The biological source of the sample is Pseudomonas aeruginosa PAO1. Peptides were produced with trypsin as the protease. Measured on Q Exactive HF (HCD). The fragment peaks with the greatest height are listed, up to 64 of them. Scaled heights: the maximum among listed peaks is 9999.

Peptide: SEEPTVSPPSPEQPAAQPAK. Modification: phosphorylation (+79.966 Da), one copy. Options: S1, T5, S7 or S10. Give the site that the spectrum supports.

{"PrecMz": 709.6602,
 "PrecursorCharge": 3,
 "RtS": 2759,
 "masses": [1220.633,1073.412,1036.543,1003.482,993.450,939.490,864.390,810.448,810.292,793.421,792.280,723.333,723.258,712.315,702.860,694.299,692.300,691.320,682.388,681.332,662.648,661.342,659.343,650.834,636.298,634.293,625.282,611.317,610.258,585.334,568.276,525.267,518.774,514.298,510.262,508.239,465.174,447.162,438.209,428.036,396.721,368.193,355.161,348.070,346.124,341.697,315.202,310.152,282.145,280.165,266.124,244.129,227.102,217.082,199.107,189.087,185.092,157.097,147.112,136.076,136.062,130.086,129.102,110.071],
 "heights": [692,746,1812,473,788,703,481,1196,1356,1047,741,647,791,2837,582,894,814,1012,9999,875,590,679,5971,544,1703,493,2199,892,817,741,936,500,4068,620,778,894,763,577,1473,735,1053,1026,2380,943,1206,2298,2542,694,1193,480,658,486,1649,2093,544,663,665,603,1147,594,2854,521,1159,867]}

On the basis of y14++ at 702.860 and b6 at 723.258, the site that fits is T5, not S7. b2 at 217.082 and b3 at 346.124 can be matched with the modification on T5, but not with it on S1. The ion evidence from y13++ at 659.343, b6 at 723.258 and b7 at 810.292 matches a modified T5 and not a modification on S10. T5 is the site: SEEPT(+79.97)VSPPSPEQPAAQPAK.

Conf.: 98%
Assignments: [(129.102, "y1-H2O"), (130.086, "y1-NH3"), (147.112, "y1"), (157.097, "internal SP-CO"), (185.092, "internal SP"), (189.087, "a2"), (199.107, "internal EP-CO"), (217.082, "b2"), (227.102, "internal EP"), (282.145, "internal SPP"), (315.202, "y3"), (341.697, "y7++"), (346.124, "b3"), (355.161, "internal PEQ"), (368.193, "internal QPAA"), (465.174, "internal PT(+79.97)VS"), (508.239, "internal PPSPE"), (510.262, "y10-NH3++"), (514.298, "y5"), (518.774, "y10++"), (585.334, "y6"), (625.282, "b6-H3PO4"), (636.298, "internal PPSPEQ"), (650.834, "y13-NH3++"), (659.343, "y13++"), (682.388, "y7"), (702.860, "y14++"), (712.315, "b7-H3PO4"), (723.258, "b6"), (792.280, "b7-H2O"), (793.421, "y8-NH3"), (810.292, "b7"), (810.448, "y8"), (939.490, "y9"), (993.450, "b10-H3PO4"), (1036.543, "y10"), (1073.412, "b10-H2O"), (1220.633, "y12")]